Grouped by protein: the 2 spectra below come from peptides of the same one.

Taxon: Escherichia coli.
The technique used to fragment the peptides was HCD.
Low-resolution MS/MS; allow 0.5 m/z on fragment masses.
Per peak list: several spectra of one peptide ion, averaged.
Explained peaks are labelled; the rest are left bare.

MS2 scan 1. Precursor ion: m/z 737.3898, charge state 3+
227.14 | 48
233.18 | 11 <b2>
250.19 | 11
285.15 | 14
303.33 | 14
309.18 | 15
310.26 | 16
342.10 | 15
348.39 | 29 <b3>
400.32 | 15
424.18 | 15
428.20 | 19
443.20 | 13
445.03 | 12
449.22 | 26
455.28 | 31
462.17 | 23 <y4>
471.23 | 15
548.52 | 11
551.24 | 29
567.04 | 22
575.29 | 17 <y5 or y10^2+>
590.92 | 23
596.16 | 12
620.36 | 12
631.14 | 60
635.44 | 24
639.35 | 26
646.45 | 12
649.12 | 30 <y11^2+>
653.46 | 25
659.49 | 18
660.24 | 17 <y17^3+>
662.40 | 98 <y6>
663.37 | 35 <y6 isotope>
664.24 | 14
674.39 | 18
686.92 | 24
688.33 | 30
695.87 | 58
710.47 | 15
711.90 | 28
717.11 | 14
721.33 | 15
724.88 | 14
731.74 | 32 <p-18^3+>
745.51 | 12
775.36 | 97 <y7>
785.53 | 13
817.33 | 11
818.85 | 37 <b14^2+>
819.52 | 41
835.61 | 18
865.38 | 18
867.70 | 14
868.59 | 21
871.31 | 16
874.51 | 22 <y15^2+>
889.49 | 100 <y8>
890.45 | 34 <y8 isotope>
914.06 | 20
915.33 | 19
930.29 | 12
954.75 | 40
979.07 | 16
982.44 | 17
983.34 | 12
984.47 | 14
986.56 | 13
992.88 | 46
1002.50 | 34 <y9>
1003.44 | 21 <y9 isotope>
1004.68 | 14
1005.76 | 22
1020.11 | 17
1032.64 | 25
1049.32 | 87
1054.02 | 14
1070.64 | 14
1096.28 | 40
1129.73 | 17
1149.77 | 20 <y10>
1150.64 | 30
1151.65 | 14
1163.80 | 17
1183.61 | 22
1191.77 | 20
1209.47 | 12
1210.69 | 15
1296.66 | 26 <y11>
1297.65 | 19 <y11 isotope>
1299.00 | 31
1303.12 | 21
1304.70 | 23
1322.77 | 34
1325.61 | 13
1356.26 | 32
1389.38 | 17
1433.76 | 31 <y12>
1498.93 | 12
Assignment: L(+6.02)LDDGKEHFFINISLDTAR
Match probability: 99%

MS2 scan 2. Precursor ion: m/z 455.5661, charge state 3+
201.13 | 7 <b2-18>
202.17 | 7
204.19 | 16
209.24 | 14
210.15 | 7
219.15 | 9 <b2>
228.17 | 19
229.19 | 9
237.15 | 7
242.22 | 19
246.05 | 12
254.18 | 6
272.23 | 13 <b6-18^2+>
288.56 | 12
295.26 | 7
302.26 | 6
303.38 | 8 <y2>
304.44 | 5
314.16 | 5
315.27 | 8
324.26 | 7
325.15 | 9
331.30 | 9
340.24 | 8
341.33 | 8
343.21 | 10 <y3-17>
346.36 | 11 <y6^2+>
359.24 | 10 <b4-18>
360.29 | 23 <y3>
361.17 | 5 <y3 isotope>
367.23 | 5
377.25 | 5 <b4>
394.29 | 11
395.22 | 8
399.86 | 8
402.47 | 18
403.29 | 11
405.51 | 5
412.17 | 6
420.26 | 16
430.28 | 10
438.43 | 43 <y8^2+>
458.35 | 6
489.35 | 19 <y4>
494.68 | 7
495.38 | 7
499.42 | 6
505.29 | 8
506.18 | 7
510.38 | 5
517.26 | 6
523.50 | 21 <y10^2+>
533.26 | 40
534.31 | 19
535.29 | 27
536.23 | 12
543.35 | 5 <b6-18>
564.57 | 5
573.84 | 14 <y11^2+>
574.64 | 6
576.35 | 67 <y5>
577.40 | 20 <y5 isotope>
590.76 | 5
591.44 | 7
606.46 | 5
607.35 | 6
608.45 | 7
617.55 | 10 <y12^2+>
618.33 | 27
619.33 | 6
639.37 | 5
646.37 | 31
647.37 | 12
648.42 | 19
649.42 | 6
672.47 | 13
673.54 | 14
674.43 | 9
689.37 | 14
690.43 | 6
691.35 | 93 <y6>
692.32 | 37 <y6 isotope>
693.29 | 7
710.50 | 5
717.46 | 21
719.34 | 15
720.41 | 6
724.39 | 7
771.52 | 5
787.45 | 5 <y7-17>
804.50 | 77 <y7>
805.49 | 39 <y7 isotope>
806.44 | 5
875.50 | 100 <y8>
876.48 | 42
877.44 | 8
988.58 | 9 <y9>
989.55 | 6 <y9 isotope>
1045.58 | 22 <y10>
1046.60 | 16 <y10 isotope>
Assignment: MSTGLALDSEGKR
Match probability: 99%

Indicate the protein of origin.
Uncharacterized protein YncE (yncE, P76116).

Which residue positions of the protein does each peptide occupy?
MSTGLALDSEGKR (186-198), LLDDGKEHFFINISLDTAR (224-242).

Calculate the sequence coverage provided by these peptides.
They cover 32 of 353 residues (9%).